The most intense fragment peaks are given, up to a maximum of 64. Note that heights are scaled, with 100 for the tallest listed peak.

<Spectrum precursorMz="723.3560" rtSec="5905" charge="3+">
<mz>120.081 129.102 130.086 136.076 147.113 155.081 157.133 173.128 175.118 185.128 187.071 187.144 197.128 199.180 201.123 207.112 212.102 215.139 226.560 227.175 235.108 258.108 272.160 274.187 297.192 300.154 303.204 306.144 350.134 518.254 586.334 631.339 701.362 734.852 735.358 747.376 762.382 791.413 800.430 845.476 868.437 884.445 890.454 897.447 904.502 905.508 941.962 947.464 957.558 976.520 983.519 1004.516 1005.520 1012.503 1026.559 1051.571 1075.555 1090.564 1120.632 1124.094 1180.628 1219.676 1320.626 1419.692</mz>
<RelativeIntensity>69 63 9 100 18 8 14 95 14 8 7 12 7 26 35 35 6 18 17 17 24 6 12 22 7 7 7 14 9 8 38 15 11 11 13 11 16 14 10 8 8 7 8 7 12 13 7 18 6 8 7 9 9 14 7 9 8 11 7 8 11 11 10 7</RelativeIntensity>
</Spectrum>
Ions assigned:
F immonium	120.081
y(1)	175.118
y(2)	274.187
y(4)	518.254
y(5)	631.339
y(6)	762.382
b(7)	845.476
y(7)	890.454
y(8)	947.464
b(8)	976.520
b(9)	1090.564
Proposed sequence: KLIFDVEMNMGQMLEDVR
Estimated confidence: almost certain
Competing matches: none close
Modifications: none
Precursor error: -0.6 ppm
Matched intensity: 18%
Bonds covered: 10 of 17
Order not fixed by the main ion series: K1-E7, E15-D16
Another precursor seems to contribute: SIAYAIKVDEAGFVDPWGVK, charge 3, m/z 722.38; its peaks: y(1) 147.113, b(2) 201.123, b(3) 272.160, y(3) 303.204, y(5) 586.334, y(6) 701.362, y(7) 800.430, y(9) 1004.516, y(10) 1075.555

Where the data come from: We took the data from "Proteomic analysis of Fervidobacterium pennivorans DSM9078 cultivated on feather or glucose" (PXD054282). The analysed material came from Fervidobacterium pennivorans DSM 9078. Sample conditions: strain: DSM 9078; genome: CP003260. Protease for the digest: trypsin. The instrument in this experiment was Orbitrap Exploris 480.